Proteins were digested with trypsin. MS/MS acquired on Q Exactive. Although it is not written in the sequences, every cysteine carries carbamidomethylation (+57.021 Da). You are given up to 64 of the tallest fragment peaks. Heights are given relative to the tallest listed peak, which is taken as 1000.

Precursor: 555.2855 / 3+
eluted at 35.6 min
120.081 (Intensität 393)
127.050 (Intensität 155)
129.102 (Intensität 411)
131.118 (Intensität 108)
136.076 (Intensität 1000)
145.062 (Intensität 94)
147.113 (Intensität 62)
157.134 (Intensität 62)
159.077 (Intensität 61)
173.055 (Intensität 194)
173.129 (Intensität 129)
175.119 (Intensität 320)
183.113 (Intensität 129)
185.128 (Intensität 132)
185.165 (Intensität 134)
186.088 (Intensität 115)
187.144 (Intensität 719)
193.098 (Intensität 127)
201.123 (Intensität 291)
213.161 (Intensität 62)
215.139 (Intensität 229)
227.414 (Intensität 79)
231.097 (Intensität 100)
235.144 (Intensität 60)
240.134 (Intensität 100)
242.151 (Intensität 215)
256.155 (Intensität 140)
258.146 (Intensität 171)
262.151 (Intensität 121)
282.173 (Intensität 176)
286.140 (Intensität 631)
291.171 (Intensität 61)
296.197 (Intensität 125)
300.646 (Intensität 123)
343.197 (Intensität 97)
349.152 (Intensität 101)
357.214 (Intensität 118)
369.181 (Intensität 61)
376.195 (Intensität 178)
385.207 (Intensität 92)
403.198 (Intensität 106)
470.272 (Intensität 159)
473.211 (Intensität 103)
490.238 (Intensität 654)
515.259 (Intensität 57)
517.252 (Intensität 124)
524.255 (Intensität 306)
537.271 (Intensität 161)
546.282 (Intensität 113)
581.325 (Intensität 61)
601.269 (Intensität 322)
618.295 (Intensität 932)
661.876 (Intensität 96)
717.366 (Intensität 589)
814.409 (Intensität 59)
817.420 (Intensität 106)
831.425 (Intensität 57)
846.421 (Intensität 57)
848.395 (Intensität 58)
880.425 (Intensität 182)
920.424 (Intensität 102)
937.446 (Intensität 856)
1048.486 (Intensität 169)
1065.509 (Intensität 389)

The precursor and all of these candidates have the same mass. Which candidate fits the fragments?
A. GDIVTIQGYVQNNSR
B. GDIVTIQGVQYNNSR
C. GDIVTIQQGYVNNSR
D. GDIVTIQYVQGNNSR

A, peptide GDIVTIQGYVQNNSR. A count of matched b and y ions gives 12 for A, 10 for B, 9 for C and 9 for D.

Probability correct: 99%
Ions assigned:
ion	m/z
y1	175.119
y2	262.151
y3	376.195
y4	490.238
y5	618.295
y6	717.366
y7	880.425
y8	937.446
y9	1065.509
b2	173.055
b3	286.140
b4	385.207
y4-17	473.211
y5-17	601.269
y5-18(2+)	300.646
y8-17	920.424
y9-17	1048.486
y9-18(2+)	524.255
b6-18	581.325
a2	145.062
a3	258.146
a4	357.214
internal VT-28	173.129
internal VT-18	183.113
internal IV-28	185.165
internal QG	186.088
internal TI-28	187.144
internal VT	201.123
internal IV	213.161
internal TI	215.139
internal IQ	242.151
internal TIQ	343.197
internal QGY	349.152
immonium Y	136.076